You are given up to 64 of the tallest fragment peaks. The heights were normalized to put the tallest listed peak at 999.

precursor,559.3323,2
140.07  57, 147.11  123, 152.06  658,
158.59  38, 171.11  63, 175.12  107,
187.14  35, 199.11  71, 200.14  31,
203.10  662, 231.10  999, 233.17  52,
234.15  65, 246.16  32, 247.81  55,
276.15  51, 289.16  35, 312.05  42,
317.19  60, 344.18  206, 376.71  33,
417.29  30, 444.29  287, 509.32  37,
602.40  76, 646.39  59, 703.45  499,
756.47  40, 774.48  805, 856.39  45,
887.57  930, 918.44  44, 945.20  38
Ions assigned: 147.11 -> y1, 203.10 -> a2, 231.10 -> b2, 234.15 -> y2, 344.18 -> b3, 444.29 -> y8 2+, 602.40 -> y5, 703.45 -> y6, 756.47 -> y7-H2O, 774.48 -> y7, 887.57 -> y8
Best hit: TELATLRVSK - 0.99
Modifications: none
Calculated monoisotopic mass: 1116.6503 Da
Precursor mass error: -0.2 ppm
Bond coverage: 6 of 9
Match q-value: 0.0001
From protein: Large ribosomal subunit protein uL29 (rpl-35, P34662)
Residues: 26-35
Precursor neutral mass: 1116.650 Da
Residues whose order the peaks leave open: T1-E2, L6-V8

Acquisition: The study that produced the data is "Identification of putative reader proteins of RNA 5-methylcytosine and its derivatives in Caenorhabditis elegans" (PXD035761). Organism of origin: Caenorhabditis elegans. Recorded for this sample: material: whole worm lysate, RNA bait pulldown; time: gravid adult; medium: NGM plates with E. coli HB101. The sample was digested using trypsin. Data were collected on Q Exactive. Fragment m/z values are singly charged equivalents where a charge could be assigned, and as recorded otherwise.